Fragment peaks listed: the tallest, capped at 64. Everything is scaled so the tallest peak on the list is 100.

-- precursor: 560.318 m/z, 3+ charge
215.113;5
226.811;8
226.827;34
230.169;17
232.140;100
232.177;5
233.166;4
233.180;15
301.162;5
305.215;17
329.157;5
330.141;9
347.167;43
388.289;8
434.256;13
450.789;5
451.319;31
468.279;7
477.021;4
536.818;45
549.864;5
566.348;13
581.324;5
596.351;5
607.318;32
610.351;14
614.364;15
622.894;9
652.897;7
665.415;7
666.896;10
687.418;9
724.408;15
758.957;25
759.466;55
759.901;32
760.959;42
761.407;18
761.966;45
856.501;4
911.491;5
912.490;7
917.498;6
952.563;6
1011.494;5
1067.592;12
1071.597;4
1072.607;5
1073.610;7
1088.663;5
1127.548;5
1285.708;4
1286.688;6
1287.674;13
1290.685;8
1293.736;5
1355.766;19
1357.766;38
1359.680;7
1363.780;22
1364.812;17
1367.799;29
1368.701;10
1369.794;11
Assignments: [(232.14, "y2+ +GR"), (347.17, "y3+ +N(deam)"), (607.32, "y5+ +FI"), (468.28, "b1+ +(tmtpro)-Y"), (450.79, "b2++ +K(tmtpro)"), (536.82, "b4++ +GD"), (610.35, "b5++ +F"), (666.90, "b6++ +I"), (724.41, "b7++ +N(deam)"), (215.11, "y2-NH3+"), (329.16, "y3-H2O+"), (330.14, "y3-NH3+"), (305.22, "cleaved tag")]
Peptide: (tmtpro)-YK(tmtpro)GDFIN(deam)GR 99%
Formula: C64[13C]14H121N15[15N]4O21
Calculated mass: 1677.9336 Da
Share of listed intensity explained: 31%
Bond coverage: 6 of 8
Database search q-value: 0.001
Protein: Succinylglutamic semialdehyde dehydrogenase (astD, Q6MRF6)
Measured neutral mass: 1677.932 Da

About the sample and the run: Peptides were produced with trypsin as the protease. Data were collected on Orbitrap Fusion Lumos.